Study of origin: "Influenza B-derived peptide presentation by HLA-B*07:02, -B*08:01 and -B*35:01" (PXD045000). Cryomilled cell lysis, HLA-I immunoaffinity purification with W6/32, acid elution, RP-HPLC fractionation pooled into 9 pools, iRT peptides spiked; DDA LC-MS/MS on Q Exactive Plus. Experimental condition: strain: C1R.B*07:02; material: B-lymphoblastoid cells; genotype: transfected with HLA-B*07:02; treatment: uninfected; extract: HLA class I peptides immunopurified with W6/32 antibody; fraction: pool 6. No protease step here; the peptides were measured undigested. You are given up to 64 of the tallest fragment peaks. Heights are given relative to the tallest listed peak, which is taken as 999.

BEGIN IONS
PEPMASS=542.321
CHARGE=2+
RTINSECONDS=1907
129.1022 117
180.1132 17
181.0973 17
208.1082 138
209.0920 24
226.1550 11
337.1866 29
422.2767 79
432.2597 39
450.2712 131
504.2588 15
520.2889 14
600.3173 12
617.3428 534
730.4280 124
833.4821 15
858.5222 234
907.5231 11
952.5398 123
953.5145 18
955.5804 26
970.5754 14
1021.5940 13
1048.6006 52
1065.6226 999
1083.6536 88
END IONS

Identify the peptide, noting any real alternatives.
QPKLPMRTL
Certainty: 0.99

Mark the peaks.
  520.29 y4
  617.34 y5
  730.43 y6
  858.52 y7
  955.58 y8
  952.54 b8
  600.32 y5-NH3
  208.11 b2-H2O
  209.09 b2-NH3
  337.19 b3-NH3
  450.27 b4-NH3
  833.48 b7-H2O
  226.16 internal PK

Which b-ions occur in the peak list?
b8.

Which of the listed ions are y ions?
y4, y5, y6, y7 and y8.